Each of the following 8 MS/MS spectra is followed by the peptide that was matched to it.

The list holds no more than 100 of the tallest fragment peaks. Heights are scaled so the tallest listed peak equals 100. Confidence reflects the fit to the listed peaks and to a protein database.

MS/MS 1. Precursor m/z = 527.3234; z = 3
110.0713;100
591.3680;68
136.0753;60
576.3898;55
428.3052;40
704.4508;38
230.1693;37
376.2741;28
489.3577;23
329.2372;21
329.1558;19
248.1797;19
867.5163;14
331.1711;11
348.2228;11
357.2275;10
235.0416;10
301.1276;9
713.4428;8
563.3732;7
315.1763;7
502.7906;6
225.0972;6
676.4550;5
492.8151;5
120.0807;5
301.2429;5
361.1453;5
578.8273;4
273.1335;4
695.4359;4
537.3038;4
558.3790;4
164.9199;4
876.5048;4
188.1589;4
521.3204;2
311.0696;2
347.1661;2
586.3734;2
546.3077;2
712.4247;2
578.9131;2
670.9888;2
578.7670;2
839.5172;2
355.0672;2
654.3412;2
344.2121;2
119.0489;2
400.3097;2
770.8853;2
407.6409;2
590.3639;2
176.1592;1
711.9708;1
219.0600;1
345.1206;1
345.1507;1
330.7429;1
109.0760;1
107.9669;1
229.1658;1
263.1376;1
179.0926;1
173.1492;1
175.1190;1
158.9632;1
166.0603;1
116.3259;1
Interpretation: [TMT6plex]-VVYIYHSLK[TMT6plex]
Confidence in the match: 0.99
Species: Mus musculus
Peaks accounted for: 110.0713: Imm-H; 591.3680: b3; 136.0753: Imm-Y; 576.3898: y3; 428.3052: b2; 704.4508: b4; 230.1693: cleaved tag; 376.2741: y1; 489.3577: y2; 329.2372: b1; 867.5163: b5; 348.2228: y4-H2O^2; 357.2275: y4^2; 301.1276: int(YH); 713.4428: y4; 563.3732: a3; 502.7906: b6^2; 225.0972: int(HS); 676.4550: a4; 301.2429: a1; 273.1335: int(YH-CO); 695.4359: y4-H2O; 537.3038: b7-H2O^2; 558.3790: y3-H2O; 876.5048: y5; 521.3204: p-H2O^3; 546.3077: b7^2; 839.5172: a5; 400.3097: a2; 263.1376: int(VY)

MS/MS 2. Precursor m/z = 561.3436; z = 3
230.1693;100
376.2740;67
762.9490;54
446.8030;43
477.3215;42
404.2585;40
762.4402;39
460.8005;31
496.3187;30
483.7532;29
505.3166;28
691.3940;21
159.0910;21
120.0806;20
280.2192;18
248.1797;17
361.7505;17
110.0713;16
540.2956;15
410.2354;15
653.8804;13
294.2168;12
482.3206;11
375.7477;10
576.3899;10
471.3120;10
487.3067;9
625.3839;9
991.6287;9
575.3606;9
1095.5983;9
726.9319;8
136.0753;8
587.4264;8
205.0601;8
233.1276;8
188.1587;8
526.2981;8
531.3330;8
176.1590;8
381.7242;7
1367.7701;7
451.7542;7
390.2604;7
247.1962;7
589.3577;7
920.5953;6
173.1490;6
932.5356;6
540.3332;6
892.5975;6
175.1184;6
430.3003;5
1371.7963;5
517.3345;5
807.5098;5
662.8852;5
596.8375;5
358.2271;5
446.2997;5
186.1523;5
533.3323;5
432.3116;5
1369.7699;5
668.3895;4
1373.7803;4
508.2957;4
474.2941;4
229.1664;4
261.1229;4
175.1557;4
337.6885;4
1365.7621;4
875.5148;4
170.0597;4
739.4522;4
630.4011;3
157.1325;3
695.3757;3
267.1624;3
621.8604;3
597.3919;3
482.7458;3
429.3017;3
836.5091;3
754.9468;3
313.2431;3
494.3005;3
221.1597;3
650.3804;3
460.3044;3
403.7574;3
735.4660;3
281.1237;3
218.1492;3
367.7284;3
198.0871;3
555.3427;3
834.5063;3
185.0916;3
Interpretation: [TMT6plex]-K[TMT6plex]YGLAWEK[TMT6plex]
Confidence in the match: 0.99
Peaks accounted for: 230.1693: cleaved tag; 376.2740: y1; 404.2585: b3^2; 460.8005: b4^2; 496.3187: b5^2; 505.3166: y2; 691.3940: y3; 159.0910: Imm-W; 653.8804: b7^2; 294.2168: b1^2; 375.7477: b2^2; 487.3067: y2-H2O; 991.6287: b5; 1095.5983: y7; 136.0753: Imm-Y; 587.4264: b1; 589.3577: b6^2; 920.5953: b4; 932.5356: y6; 892.5975: a4; 807.5098: b3; 337.6885: y3-NH3^2; 875.5148: y5; 555.3427: p-H2O^3

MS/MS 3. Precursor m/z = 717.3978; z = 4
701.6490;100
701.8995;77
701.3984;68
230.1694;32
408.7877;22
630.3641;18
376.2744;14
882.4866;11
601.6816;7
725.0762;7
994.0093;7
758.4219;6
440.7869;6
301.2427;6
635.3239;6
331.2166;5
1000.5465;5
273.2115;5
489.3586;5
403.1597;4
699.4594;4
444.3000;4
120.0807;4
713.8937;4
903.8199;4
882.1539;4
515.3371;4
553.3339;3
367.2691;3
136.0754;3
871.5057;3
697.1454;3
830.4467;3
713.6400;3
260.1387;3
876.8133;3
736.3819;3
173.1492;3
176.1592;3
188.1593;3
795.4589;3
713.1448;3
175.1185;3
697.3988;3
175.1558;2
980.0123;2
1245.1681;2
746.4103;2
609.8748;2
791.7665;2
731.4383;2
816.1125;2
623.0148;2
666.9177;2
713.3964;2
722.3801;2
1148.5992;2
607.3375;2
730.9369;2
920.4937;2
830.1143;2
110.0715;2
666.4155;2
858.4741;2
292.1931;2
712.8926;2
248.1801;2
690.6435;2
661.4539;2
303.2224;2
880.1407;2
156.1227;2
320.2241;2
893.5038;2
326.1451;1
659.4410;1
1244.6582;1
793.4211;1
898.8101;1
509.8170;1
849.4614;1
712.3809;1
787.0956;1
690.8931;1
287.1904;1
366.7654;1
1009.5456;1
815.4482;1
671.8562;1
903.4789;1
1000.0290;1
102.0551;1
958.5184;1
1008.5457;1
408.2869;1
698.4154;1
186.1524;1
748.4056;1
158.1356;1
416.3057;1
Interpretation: [TMT6plex]-TLADQLEGREELLSSDM[Oxidation]K[TMT6plex]K[TMT6plex]
Confidence in the match: 0.99
Species: Mus musculus
Peaks accounted for: 701.6490: p-CH4SO^4+i; 701.8995: p-CH4SO^4+2i; 701.3984: p-CH4SO^4; 230.1694: cleaved tag; 408.7877: y3-CH4SO^2; 630.3641: b4; 376.2744: y1; 994.0093: b16^2; 758.4219: b5; 440.7869: y3^2; 331.2166: b1; 1000.5465: b7; 444.3000: b2; 515.3371: b3; 367.2691: y2^2; 871.5057: b6; 736.3819: b11^2; 713.1448: p-NH3^4; 746.4103: y15^3; 623.0148: y12^3; 666.9177: y8-CH4SO^2+i; 713.3964: p-NH3^4+i; 607.3375: b9^2; 666.4155: y8-CH4SO^2; 712.8926: p-H2O^4; 303.2224: a1; 849.4614: b13^2; 671.8562: b10^2; 102.0551: Imm-E; 698.4154: y8^2; 416.3057: a2

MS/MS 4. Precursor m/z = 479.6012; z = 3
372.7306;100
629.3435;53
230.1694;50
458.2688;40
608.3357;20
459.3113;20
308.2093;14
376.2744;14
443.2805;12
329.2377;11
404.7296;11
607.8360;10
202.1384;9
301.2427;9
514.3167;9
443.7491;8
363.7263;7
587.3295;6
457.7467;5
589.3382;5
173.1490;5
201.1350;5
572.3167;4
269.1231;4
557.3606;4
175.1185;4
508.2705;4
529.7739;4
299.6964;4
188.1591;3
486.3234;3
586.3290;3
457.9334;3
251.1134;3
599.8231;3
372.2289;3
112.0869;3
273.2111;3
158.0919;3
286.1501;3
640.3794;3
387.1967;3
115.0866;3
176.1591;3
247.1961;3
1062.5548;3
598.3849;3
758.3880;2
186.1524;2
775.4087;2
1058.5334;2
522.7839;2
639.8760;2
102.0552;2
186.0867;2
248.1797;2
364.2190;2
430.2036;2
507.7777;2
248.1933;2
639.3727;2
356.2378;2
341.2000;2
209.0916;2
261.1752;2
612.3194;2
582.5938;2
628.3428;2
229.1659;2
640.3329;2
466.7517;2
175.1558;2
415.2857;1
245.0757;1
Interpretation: [TMT6plex]-VNADERM[Oxidation]K[TMT6plex]
Confidence in the match: 0.99
Peaks accounted for: 372.7306: y4-CH4SO^2; 629.3435: b4; 230.1694: cleaved tag; 458.2688: p-CH4SO^3; 459.3113: y2-CH4SO; 376.2744: y1; 443.2805: b2; 329.2377: b1; 404.7296: y4^2; 301.2427: a1; 514.3167: b3; 457.7467: b6^2; 486.3234: a3; 112.0869: Imm-R-NH3; 758.3880: b5; 102.0552: Imm-E; 612.3194: b4-NH3; 415.2857: a2

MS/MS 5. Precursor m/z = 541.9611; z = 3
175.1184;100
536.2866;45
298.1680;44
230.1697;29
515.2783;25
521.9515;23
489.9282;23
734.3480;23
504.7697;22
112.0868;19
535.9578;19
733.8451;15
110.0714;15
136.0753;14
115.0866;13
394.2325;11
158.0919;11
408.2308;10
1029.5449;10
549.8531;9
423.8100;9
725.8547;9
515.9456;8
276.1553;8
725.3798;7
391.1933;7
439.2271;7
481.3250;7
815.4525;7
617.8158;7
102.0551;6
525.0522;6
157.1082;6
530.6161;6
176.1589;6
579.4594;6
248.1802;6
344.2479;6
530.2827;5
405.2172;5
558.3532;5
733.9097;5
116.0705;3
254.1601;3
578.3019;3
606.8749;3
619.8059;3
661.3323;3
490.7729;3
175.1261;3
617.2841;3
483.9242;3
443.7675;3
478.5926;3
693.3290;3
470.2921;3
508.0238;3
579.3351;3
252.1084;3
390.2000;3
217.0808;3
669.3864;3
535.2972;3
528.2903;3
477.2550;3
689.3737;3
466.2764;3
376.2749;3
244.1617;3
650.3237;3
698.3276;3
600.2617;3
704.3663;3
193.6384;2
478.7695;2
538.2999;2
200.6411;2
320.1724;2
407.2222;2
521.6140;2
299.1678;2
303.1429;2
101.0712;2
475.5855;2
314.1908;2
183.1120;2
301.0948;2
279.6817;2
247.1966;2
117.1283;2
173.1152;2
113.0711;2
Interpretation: [TMT6plex]-RTAQEVDTYRR
Confidence in the match: 0.98
Peaks accounted for: 175.1184: y1; 536.2866: p-NH3^3; 298.1680: y4^2; 230.1697: cleaved tag; 515.2783: b7^2; 112.0868: Imm-R-NH3; 535.9578: p-H2O^3; 136.0753: Imm-Y; 158.0919: y1-NH3; 408.2308: b5^2; 1029.5449: b7; 725.3798: b10^2; 815.4525: b5; 102.0551: Imm-E; 157.1082: y1-H2O; 405.2172: y6^2; 558.3532: b3; 578.3019: y4-NH3; 619.8059: y10^2; 693.3290: y5-NH3; 470.2921: b2-NH3; 217.0808: int(DT); 669.3864: b4-NH3; 477.2550: y3-NH3; 244.1617: b2^2; 193.6384: b1^2; 320.1724: int(YR); 101.0712: Imm-Q; 314.1908: y2-NH3; 279.6817: b3^2

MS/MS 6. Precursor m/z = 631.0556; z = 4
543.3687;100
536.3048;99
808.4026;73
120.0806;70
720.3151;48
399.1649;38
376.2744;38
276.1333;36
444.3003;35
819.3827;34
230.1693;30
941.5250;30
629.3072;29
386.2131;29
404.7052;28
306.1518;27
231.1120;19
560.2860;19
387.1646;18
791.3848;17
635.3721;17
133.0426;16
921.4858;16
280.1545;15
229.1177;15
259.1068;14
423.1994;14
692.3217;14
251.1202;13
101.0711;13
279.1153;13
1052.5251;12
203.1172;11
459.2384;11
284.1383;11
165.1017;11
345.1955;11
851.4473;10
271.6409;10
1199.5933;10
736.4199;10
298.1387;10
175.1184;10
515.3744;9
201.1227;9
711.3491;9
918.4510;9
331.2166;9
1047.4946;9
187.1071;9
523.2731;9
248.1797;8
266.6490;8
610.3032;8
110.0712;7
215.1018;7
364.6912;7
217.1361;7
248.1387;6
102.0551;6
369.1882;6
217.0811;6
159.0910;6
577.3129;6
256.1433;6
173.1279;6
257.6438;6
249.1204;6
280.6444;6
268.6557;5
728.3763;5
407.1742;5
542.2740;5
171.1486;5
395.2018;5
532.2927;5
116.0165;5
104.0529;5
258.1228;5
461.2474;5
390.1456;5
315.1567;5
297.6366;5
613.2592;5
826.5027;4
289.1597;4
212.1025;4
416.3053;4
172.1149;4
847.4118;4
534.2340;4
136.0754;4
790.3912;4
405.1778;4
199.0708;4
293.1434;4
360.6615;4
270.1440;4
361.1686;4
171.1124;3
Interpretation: [TMT6plex]-DNTC[Carbamidomethyl]VVEFQFMLPTSHPNR
Confidence in the match: 0.99
Species: Mus musculus
Peaks accounted for: 808.4026: y7; 120.0806: Imm-F; 720.3151: b4; 819.3827: b5; 230.1693: cleaved tag; 386.2131: y3; 404.7052: y7^2; 560.2860: b3; 387.1646: int(EFQ-H2O); 791.3848: a5; 133.0426: Imm-C(cam); 921.4858: y8; 423.1994: int(FQF); 692.3217: a4; 101.0711: Imm-Q; 1052.5251: y9; 459.2384: b2; 345.1955: b1; 1199.5933: y10; 175.1184: y1; 711.3491: y6; 918.4510: b6; 1047.4946: b7; 523.2731: y4; 610.3032: y5; 110.0712: Imm-H; 102.0551: Imm-E; 369.1882: y3-NH3; 407.1742: int(QFM); 542.2740: b3-H2O; 532.2927: a3; 104.0529: Imm-M; 461.2474: y8^2; 289.1597: y2; 790.3912: y7-H2O; 405.1778: int(EFQ)

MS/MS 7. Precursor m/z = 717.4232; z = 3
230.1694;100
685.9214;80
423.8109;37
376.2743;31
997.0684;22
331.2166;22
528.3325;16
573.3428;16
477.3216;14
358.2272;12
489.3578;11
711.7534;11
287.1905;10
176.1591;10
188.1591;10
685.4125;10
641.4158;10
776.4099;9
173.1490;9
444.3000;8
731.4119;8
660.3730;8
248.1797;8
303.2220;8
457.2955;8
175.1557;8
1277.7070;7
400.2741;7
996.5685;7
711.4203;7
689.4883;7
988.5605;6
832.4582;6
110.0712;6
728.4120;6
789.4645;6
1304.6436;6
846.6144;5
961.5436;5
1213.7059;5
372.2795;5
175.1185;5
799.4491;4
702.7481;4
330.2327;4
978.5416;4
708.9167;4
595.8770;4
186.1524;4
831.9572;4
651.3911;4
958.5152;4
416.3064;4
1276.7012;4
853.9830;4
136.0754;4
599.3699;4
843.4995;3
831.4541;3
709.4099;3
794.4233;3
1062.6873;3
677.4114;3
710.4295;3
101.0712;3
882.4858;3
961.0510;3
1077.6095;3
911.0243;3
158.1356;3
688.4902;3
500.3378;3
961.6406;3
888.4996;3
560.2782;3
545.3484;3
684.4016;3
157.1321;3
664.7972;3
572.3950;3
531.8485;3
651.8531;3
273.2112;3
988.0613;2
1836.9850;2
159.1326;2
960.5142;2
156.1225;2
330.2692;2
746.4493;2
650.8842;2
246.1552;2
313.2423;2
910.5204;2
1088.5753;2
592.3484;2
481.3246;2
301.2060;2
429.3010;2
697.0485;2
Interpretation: [TMT6plex]-TIESATQQTDK[TMT6plex]LK[TMT6plex]
Confidence in the match: 0.99
Species: Mus musculus
Peaks accounted for: 230.1694: cleaved tag; 423.8109: y3^2; 376.2743: y1; 331.2166: b1; 573.3428: b3; 489.3578: y2; 711.7534: p-NH3^3; 444.3000: b2; 731.4119: b5; 660.3730: b4; 303.2220: a1; 711.4203: p-H2O^3; 832.4582: b6; 789.4645: y10^2; 1304.6436: b10; 846.6144: y3; 595.8770: y6^2; 831.9572: b11^2+i; 651.3911: y7-NH3^2; 416.3064: a2; 853.9830: y11^2; 831.4541: b11^2; 1062.6873: y5; 710.4295: y8^2; 101.0712: Imm-Q; 911.0243: y12^2+i; 961.6406: y4; 545.3484: a3; 531.8485: y5^2; 960.5142: b7; 910.5204: y12^2; 1088.5753: b8; 481.3246: y4^2

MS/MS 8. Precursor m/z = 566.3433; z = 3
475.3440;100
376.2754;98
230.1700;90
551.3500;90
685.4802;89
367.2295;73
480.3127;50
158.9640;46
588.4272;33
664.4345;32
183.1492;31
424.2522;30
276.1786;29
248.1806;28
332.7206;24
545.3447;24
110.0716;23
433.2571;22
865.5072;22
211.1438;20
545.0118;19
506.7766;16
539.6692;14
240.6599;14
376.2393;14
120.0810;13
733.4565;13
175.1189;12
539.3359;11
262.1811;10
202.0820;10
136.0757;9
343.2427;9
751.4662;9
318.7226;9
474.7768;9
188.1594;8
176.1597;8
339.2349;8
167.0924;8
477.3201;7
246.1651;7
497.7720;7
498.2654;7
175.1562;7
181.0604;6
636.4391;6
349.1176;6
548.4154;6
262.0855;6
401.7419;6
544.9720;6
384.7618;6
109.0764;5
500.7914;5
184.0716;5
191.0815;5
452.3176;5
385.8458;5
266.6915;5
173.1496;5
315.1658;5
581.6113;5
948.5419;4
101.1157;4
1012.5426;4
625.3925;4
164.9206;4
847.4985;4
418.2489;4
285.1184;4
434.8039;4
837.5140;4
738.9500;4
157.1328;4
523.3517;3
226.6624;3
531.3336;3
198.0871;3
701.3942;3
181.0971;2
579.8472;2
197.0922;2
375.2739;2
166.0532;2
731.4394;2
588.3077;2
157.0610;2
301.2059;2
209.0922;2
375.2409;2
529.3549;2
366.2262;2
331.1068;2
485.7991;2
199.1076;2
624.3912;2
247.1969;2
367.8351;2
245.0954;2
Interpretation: [TMT6plex]-HLAISNM[Oxidation]PLVK[TMT6plex]
Confidence in the match: 0.99
Peaks accounted for: 475.3440: y2; 376.2754: y1; 230.1700: cleaved tag; 551.3500: b3; 685.4802: y4; 367.2295: b1; 480.3127: b2; 588.4272: y3; 664.4345: b4; 183.1492: int(PL-CO); 424.2522: b6-H2O^2; 276.1786: b3^2; 332.7206: b4^2; 545.3447: p-CH4SO^3+i; 110.0716: Imm-H; 433.2571: b6^2; 865.5072: b6; 211.1438: int(PL); 545.0118: p-CH4SO^3; 506.7766: b7^2; 240.6599: b2^2; 376.2393: b5^2; 733.4565: b5-H2O; 202.0820: int(SN); 343.2427: y4^2; 751.4662: b5; 339.2349: a1; 497.7720: b7-H2O^2; 498.2654: b7-NH3^2; 636.4391: a4; 349.1176: int(SNM[Oxidation]); 262.0855: int(NM[Oxidation]); 184.0716: int(SN-H2O); 452.3176: a2; 315.1658: int(ISN); 948.5419: b7-CH4SO; 1012.5426: b7; 847.4985: b6-H2O; 837.5140: a6; 523.3517: a3; 331.1068: int(SNM[Oxidation]-H2O); 245.0954: int(M[Oxidation]P)

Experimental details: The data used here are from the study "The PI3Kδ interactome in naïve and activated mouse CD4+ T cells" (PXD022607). This sample is of Mus musculus origin. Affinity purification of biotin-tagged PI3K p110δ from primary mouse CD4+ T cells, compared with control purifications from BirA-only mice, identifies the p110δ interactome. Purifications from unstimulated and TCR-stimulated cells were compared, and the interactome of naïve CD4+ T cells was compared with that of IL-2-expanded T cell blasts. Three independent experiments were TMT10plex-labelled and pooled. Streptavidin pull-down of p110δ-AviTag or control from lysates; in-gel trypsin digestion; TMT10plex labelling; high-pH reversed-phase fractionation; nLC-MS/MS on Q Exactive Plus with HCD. Recorded for this sample: material: CD4+ T cell blasts; extract: streptavidin affinity purification; mixed: p110δ-AviTag vs control pull-down, unstimulated vs TCR-stimulated. The proteins had been digested by trypsin. Instrument: Q Exactive Plus; fragmentation: HCD.